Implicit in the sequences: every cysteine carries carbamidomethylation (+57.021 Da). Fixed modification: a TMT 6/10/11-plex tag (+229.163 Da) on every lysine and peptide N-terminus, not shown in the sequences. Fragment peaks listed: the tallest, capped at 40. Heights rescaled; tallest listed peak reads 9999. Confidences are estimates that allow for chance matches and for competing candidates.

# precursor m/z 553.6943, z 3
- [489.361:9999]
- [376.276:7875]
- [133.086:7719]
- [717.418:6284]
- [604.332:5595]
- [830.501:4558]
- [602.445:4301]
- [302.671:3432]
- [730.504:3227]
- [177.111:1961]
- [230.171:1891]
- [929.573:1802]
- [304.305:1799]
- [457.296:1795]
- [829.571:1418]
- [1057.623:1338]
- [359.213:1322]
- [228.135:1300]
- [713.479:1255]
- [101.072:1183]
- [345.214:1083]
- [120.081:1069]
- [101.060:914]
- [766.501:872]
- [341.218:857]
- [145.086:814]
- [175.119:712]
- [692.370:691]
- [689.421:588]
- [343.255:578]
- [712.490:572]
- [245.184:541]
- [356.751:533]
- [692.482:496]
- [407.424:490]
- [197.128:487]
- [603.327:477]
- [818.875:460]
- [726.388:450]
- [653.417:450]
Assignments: 376.276 (y1); 489.361 (y2); 245.184 (y2++); 602.445 (y3); 730.504 (y4); 829.571 (y5); 343.255 (b1); 457.296 (b2); 604.332 (b3); 717.418 (b4); 830.501 (b5); 929.573 (b6); 1057.623 (b7); 712.490 (y4-H2O); 713.479 (y4-NH3); 653.417 (b4-CH4SO); 766.501 (b5-CH4SO); 689.421 (a4); 228.135 (int(VQ)); 341.218 (int(LVQ)); 101.072 (imm. Q); 230.171 (cleaved tag)
Call: LNM[Oxidation]ILVQILK (99%)
Formula: C71[13C]8H141N15[15N]2O18S | Calculated monoisotopic mass: 1658.0570 Da | Error: +2.4 ppm | Intensity explained: 70% | Bonds covered: 9 of 9 | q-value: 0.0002 | Source protein: Exportin-1 (Xpo1, Q80U96) | Position in protein: 130-139 | Protein's organism: Rattus norvegicus | Precursor neutral mass: 1658.061 Da | Residues whose order the peaks leave open: none

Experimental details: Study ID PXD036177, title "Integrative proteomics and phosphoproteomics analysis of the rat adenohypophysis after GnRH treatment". Organism: Rattus norvegicus. Experimental condition: material: adenohypophysis; multiplexed conditions: negative control and GnRH (gonadorelin) treated. Digestion was done with trypsin. Precursors were fragmented using HCD; instrument: Q Exactive HF.